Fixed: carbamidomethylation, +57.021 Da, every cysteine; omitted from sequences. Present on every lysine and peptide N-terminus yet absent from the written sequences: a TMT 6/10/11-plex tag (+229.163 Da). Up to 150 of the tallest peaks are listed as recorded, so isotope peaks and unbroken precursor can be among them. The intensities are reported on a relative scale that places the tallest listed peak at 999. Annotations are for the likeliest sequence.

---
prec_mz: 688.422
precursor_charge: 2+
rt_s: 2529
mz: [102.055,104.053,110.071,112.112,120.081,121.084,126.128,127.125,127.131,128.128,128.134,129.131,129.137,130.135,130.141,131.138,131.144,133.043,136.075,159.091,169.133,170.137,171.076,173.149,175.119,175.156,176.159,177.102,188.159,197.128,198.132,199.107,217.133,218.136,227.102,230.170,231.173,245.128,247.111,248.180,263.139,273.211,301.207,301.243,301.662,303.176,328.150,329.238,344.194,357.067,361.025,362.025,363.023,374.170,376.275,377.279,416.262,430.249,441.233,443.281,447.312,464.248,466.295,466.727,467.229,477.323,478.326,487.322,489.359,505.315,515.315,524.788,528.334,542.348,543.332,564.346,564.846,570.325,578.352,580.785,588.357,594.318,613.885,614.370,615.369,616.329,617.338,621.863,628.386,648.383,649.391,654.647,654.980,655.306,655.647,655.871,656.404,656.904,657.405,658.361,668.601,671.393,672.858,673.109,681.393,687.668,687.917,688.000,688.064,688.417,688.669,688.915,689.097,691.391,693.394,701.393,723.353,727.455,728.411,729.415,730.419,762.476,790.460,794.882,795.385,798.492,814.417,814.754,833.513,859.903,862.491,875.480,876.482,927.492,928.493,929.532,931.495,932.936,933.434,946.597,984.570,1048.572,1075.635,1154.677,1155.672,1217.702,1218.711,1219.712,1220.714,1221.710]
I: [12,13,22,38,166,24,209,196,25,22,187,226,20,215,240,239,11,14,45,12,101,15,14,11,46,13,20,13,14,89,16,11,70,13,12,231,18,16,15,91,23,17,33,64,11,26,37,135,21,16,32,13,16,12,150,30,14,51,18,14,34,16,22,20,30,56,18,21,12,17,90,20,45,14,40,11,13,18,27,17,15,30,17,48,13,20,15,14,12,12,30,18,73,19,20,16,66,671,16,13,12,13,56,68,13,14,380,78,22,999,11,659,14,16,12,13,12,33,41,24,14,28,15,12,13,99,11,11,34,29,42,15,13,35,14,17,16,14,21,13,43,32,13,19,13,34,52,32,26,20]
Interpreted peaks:
688.417: precursor(2+)
688.915: precursor(2+) iso1
130.141: reporter
131.138: reporter
230.170: tag ion
129.131: reporter
130.135: reporter
126.128: reporter
127.125: reporter
128.134: reporter
376.275: y1
798.492: b6
430.249: b2
614.370: b4
543.332: b3
447.312: y2
833.513: y6
727.455: b5
301.207: b1
377.279: y1 iso1
649.391: y4
762.476: y5
578.352: y3
127.131: reporter
128.128: reporter
129.137: reporter
231.173: tag ion iso1
929.532: b7
273.211: a1
615.369: b4 iso1
104.053: M immonium
946.597: y7
1075.635: y8
102.055: E immonium
131.144: reporter
Peptide call: AEIALAMAK 99%
PTMs: only the fixed ones; Formula: C56[13C]8H112N12[15N]2O16S; Calculated mass: 1374.8311 Da; Explained intensity: 50%; Bond coverage: 8 of 8; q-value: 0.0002; Measured neutral mass: 1374.829 Da

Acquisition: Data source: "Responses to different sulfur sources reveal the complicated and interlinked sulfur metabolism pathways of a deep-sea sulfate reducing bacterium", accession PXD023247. Source organism: Oceanidesulfovibrio marinus. Experimental condition: run type: fraction series; strain: CS1; material: cells. The digestion used trypsin. For these measurements the instrument was Q Exactive Plus and fragmentation was done by HCD.